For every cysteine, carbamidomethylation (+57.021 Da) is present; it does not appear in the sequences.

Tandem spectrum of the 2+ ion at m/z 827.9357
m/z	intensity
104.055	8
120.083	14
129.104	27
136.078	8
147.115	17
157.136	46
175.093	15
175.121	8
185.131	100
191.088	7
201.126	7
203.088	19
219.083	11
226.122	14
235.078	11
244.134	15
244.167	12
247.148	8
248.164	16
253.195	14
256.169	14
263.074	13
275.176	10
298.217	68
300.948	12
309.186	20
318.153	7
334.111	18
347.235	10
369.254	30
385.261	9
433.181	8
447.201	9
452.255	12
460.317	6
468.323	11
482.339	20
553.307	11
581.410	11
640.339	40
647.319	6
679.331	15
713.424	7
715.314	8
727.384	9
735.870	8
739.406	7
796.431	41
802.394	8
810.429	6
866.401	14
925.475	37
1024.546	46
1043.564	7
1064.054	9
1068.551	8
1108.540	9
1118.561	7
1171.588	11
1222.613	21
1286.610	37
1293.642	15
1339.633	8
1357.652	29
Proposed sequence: ALIAN(+0.98)M(+15.99)VEGVSTGFTK
How sure: confident
Other contenders: none
Modified residues: deamidation on N5 and oxidation on M6
Elemental formula: C72H119N17O25S
Observed mass: 1653.857 Da
Order taken from the database: A1-L2, G13-F14
Peak assignments: 104.06 (immonium M) | 120.08 (immonium F) | 129.10 (y_1-18) | 147.12 (y_1) | 157.14 (a_2) | 185.13 (b_2) | 226.12 (int. GVS-18) | 235.08 (int. N(+0.98)M(+15.99)-28) | 244.13 (int. GVS) | 248.16 (y_2) | 263.07 (int. N(+0.98)M(+15.99)) | 298.22 (b_3) | 334.11 (int. AN(+0.98)M(+15.99)) | 369.25 (b_4) | 433.18 (int. AN(+0.98)M(+15.99)V) | 452.26 (y_4) | 553.31 (y_5) | 640.34 (y_6) | 679.33 (y_13^2) | 735.87 (y_14^2) | 739.41 (y_7) | 796.43 (y_8) | 925.48 (y_9) | 1024.55 (y_10) | 1171.59 (y_11) | 1222.61 (y_12-64) | 1286.61 (y_12) | 1293.64 (y_13-64) | 1339.63 (y_13-18) | 1357.65 (y_13)

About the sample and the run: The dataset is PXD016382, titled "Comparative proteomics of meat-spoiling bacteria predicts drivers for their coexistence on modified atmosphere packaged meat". Sample details: material: bacterial cells; medium: meat simulation medium; time: exponential growth phase. Protease: trypsin. Note that the data were acquired on Q Exactive HF-X with HCD fragmentation.